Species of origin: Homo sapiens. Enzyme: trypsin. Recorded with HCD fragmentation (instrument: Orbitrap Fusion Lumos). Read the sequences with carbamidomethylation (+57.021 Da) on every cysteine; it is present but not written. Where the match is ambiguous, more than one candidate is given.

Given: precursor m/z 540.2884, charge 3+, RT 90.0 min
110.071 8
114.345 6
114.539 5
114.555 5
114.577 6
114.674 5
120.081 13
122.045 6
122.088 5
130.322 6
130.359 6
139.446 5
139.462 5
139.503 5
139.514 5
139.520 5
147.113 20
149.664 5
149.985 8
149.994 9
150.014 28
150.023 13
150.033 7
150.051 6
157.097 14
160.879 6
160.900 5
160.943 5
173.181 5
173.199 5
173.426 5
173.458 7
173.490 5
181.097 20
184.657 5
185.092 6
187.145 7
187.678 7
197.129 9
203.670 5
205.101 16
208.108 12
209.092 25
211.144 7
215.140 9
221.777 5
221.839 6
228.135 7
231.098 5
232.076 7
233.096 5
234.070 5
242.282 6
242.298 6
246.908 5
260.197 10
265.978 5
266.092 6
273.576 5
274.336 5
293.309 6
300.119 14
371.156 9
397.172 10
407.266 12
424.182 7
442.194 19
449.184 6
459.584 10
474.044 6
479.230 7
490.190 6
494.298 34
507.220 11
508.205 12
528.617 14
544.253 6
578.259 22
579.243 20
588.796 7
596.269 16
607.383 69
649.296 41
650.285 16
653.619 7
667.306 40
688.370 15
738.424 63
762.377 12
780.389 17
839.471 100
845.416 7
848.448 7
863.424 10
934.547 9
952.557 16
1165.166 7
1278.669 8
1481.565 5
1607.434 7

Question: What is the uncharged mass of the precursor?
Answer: A neutral mass of 1617.843 Da follows from (m/z − 1.00728) × 3.

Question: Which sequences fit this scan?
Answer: QPPSDAALTMLSFIK
Estimated probability: 99%
Lower-ranked matches: n/a

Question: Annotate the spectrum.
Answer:
imm F	120.081
y2-17^2+	122.088
y1	147.113
int(PS-28)	157.097
int(PS)	185.092
int(LT-28)	187.145
int(LT-18)	197.129
int(TM-28)	205.101
b2-18	208.108
b2-17	209.092
int(LT)	215.140
int(TM)	233.096
y2	260.197
int(PSD)	300.119
int(PSDA)	371.156
int(PPSD)	397.172
y3	407.266
int(PSDAA)	442.194
int(MLSF)	479.230
y4	494.298
b5-18	507.220
b5-17	508.205
b6-18	578.259
b6-17	579.243
b6	596.269
y5	607.383
b7-18	649.296
b7-17	650.285
b7	667.306
y13-18^2+	688.370
y6	738.424
b8-18	762.377
b8	780.389
y7	839.471
b9-18	863.424
y8-18	934.547
y8	952.557
y12-18	1278.669

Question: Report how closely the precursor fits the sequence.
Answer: The calculated m/z is 540.2885, so the error is -0.2 ppm.

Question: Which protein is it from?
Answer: E3 ubiquitin-protein ligase RNF213 (RNF213, Q63HN8), residues 1719 to 1733.

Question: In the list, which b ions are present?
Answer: b6, b7 and b8.

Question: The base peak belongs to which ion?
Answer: m/z 839.471 corresponds to y7, i.e. the last 7 residues (TMLSFIK), charge 1+.